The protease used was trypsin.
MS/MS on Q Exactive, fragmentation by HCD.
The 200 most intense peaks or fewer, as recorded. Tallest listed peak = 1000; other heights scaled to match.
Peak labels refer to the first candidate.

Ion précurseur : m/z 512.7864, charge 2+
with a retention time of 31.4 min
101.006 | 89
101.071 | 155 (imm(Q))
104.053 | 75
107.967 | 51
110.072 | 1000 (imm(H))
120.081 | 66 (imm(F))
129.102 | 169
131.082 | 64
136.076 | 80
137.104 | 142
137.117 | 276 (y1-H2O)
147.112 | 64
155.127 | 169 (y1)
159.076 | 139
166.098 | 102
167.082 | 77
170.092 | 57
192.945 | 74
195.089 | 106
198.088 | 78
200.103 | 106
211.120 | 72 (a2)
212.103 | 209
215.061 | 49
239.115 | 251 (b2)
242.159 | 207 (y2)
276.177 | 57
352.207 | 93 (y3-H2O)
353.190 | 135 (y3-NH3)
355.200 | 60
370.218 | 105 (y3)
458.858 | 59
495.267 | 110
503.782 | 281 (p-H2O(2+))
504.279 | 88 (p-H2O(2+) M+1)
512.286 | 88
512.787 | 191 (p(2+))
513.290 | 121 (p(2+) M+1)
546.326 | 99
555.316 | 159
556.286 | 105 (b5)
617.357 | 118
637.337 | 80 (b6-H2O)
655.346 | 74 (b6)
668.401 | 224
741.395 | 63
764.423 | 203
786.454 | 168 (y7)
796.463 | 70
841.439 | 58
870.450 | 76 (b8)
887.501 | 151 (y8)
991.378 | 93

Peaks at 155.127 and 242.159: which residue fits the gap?
The distance between the peaks is 87.032, which fits the residue mass of serine (S), 87.032.

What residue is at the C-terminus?
K, lysine.

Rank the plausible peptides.
#1 HTFGLVQSK[+8.0142] | firm

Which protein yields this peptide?
Transmembrane protein 205 (TMEM205, Q6UW68), residues 44 to 52.

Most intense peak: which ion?
That peak, m/z 110.072, is imm(H): the immonium ion of histidine.

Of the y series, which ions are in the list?
y1, y2, y3, y7 and y8.